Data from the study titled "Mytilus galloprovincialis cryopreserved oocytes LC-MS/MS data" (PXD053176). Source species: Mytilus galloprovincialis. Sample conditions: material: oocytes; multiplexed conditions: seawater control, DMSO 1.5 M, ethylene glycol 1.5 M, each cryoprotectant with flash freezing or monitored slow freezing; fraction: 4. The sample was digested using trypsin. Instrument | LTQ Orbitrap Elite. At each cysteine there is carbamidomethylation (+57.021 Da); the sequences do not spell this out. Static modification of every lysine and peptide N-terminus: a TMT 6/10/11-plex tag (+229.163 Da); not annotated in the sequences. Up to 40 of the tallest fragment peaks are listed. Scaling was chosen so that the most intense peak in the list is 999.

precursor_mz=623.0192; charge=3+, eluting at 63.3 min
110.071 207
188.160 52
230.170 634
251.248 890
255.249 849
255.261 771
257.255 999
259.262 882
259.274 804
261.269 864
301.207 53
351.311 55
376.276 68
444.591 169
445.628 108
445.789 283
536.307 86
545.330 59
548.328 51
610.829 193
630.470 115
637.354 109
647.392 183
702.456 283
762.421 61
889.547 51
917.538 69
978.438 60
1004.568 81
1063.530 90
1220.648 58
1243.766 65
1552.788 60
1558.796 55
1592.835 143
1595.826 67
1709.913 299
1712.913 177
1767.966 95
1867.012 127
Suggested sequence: KDSGASTDKGDV [very likely]
Theoretical neutral mass: 1866.0303 Da
Explained intensity: 16%
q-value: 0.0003
Precursor neutral mass: 1866.036 Da
Stretches of unproven order: K1-D2, S3-A5, K9-V12
Fragment annotation: 647.39 = y4 | 762.42 = y5 | 702.46 = b2 | 917.54 = b5 | 1004.57 = b6 | 1220.65 = b8 | 610.83 = b8(2+) | 889.55 = a5 | 230.17 = whole tag